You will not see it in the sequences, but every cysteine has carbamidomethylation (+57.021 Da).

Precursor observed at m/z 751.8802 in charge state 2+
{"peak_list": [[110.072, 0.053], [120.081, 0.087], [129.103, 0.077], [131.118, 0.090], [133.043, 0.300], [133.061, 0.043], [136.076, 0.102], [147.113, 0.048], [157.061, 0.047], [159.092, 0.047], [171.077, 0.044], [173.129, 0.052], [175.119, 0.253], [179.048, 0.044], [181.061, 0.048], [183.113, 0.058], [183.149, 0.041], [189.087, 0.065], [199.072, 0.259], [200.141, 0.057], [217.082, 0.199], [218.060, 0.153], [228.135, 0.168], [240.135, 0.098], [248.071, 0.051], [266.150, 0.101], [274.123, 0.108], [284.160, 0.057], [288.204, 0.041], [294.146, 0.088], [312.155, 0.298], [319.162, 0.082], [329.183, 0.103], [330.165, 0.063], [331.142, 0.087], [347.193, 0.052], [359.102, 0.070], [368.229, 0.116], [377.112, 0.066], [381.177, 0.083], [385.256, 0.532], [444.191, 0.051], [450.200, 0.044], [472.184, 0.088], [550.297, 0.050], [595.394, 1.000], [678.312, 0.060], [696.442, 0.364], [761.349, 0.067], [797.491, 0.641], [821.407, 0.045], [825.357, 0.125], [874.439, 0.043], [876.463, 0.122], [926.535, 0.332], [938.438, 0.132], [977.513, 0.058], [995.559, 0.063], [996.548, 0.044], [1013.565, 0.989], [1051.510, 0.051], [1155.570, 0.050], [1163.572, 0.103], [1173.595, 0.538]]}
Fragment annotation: 595.39 is y5, 1013.57 is y9, 797.49 is y7, 1173.60 is y10, 385.26 is y3, 696.44 is y6, 926.54 is y8, 133.04 is Imm-C(cam), 312.16 is b3-H2O, 199.07 is b2-H2O, 175.12 is y1, 217.08 is b2, 368.23 is y3-NH3, 274.12 is internal LC, 472.18 is b4-H2O, 359.10 is internal CSE-H2O, 377.11 is internal CSE, 189.09 is a2, 995.56 is y9-H2O, 330.17 is b3, 248.07 is internal CS, 288.20 is y2
Peptide call: ESLCSETTPLPIR
Confidence: firm
Molecular formula: C63H107N17O23S
Calculated mass: 1501.7446 Da
Precursor error: +0.8 ppm
Matched intensity: 68%
Bonds covered: 10 of 12
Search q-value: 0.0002
Protein match: Deoxyhypusine hydroxylase (LIA1, A0A8S9A426)
Protein positions: 10-22
Precursor neutral mass: 1501.746 Da
Residues whose order the peaks leave open: E1-S2, P9-L10

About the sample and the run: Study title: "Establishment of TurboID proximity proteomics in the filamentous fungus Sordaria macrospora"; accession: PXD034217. The sample comes from Sordaria macrospora. Sample details: material: mycelium; medium: Sordaria Westergaard's medium with 50 nM biotin and 40 mg/L arginine; time: 4 days growth; treatment: biotin boost 10 µM, 30 min; extract: biotin affinity purification (Strep-Tactin). The proteins underwent trypsin digestion. The measurements were made on Q Exactive HF. Fragment peaks have been charge-reduced to 1+ wherever their charge could be determined.